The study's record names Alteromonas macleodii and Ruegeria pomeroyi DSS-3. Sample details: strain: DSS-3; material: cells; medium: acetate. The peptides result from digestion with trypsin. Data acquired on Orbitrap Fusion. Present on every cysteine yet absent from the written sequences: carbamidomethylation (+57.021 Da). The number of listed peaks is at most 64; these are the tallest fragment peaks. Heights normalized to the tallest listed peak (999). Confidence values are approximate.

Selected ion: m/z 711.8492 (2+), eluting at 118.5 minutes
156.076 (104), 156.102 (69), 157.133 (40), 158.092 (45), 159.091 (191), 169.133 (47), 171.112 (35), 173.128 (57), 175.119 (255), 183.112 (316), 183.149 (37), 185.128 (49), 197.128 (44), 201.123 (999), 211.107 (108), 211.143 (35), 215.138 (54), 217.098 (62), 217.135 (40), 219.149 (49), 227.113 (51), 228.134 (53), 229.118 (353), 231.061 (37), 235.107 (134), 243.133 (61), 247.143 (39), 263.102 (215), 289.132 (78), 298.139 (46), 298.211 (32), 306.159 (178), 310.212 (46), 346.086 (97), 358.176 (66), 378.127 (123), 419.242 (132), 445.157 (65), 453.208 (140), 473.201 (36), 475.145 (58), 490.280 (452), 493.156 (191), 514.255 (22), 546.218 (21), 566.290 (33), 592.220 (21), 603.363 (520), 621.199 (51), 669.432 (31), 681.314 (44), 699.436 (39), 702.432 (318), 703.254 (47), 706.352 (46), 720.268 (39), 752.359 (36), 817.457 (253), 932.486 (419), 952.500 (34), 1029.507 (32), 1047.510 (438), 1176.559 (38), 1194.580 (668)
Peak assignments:
- y1+ +R, 175.119
- y2+ +M, 306.159
- y3+ +L, 419.242
- y4+ +A, 490.280
- y5+ +I, 603.363
- y6+ +V, 702.432
- y7+ +D, 817.457
- y8+ +D, 932.486
- y9+ +D, 1047.510
- y10+ +F, 1194.580
- b2+ +EV, 229.118
- y1-NH3+, 158.092
- y2-NH3+, 289.132
- y9-H2O+, 1029.507
- y10-H2O+, 1176.559
- b2-H2O+, 211.107
- b3-H2O+, 358.176
- b4-H2O+, 473.201
- b6-H2O+, 703.254
- a2+, 201.123
- internal-IA-CO, 157.133
- internal-IA, 185.128
- internal-VF-CO, 219.149
- internal-DD, 231.061
- internal-FD-CO, 235.107
- internal-VF, 247.143
- internal-FD, 263.102
- internal-IAL, 298.211
- internal-DDD, 346.086
- internal-FDD, 378.127
- internal-DDDV, 445.157
- internal-FDDD, 493.156
Peptide: EVFDDDVIALMR
P(correct): 0.99
Calculated mass: 1421.6861 Da
Mass error: -1.6 ppm
Bond coverage: 10 of 11
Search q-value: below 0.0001